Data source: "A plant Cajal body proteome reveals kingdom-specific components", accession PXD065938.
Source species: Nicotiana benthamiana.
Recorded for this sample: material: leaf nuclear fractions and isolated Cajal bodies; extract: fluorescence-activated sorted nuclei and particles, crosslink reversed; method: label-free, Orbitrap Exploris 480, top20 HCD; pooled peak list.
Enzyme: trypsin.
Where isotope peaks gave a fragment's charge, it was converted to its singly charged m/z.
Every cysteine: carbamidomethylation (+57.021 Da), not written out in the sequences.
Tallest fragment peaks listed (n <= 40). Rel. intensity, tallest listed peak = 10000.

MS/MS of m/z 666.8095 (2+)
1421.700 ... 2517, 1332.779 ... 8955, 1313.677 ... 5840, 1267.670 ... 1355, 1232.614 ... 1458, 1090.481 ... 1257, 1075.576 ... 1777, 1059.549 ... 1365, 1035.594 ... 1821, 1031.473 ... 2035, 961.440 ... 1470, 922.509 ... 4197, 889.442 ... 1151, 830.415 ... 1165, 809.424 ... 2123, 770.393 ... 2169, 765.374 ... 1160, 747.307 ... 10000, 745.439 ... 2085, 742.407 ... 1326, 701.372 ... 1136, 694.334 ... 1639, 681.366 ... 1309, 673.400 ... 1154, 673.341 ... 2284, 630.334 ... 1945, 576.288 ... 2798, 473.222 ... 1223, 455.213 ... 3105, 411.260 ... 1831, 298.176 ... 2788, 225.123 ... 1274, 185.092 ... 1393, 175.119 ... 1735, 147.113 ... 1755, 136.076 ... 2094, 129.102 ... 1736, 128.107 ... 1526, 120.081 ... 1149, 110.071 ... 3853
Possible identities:
#1 [+42.0106]-ISETIPGCEER, 90%
Error: +1.3 ppm
Intensity explained: 23%
Cleavages seen: 5 of 10
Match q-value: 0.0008
Observed mass: 1331.604 Da
Order taken from the database: I1-S2, P6-E10
Fragment assignments:
1421.700 ... 2517 = none, 1332.779 ... 8955 = none, 1313.677 ... 5840 = none, 1267.670 ... 1355 = none, 1232.614 ... 1458 = none, 1090.481 ... 1257 = y9, 1075.576 ... 1777 = none, 1059.549 ... 1365 = none, 1035.594 ... 1821 = none, 1031.473 ... 2035 = none, 961.440 ... 1470 = y8, 922.509 ... 4197 = none, 889.442 ... 1151 = none, 830.415 ... 1165 = none, 809.424 ... 2123 = none, 770.393 ... 2169 = none, 765.374 ... 1160 = none, 747.307 ... 10000 = y6, 745.439 ... 2085 = none, 742.407 ... 1326 = none, 701.372 ... 1136 = none, 694.334 ... 1639 = none, 681.366 ... 1309 = none, 673.400 ... 1154 = none, 673.341 ... 2284 = none, 630.334 ... 1945 = none, 576.288 ... 2798 = none, 473.222 ... 1223 = b4, 455.213 ... 3105 = b4-H2O, 411.260 ... 1831 = none, 298.176 ... 2788 = none, 225.123 ... 1274 = b2-H2O, 185.092 ... 1393 = none, 175.119 ... 1735 = y1, 147.113 ... 1755 = none, 136.076 ... 2094 = none, 129.102 ... 1736 = none, 128.107 ... 1526 = a1, 120.081 ... 1149 = none, 110.071 ... 3853 = none